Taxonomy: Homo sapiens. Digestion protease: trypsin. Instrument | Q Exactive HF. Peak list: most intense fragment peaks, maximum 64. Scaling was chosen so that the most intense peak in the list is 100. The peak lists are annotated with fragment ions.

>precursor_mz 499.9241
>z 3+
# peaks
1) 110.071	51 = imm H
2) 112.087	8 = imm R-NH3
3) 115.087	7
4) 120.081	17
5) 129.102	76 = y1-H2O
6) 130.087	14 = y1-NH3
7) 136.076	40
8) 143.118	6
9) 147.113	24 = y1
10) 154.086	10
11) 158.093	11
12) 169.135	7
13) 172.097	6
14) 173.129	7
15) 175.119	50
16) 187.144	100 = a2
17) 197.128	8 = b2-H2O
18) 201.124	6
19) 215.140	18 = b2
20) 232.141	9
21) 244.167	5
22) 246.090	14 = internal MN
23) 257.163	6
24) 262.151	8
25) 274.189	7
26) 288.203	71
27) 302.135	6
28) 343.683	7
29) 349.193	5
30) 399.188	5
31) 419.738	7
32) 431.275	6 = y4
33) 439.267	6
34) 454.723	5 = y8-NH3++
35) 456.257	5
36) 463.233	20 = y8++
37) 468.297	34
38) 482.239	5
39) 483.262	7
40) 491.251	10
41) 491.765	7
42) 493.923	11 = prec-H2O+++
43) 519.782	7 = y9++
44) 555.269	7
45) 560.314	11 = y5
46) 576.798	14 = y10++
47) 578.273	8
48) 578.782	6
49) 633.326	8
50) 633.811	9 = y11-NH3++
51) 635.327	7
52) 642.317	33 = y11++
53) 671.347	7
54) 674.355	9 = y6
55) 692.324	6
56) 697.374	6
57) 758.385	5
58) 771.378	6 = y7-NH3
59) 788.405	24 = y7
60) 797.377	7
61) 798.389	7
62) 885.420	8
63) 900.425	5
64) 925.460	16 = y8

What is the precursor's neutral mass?
1496.750 Da [(m/z − 1.00728) × 3].

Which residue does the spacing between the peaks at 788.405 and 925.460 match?
The peaks are 137.055 apart, matching histidine (H) with residue mass 137.059.

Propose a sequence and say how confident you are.
TLMNLHNNEAGRK, 0.99

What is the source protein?
Protein Wnt-7a (WNT7A, O00755), residues 178 to 190.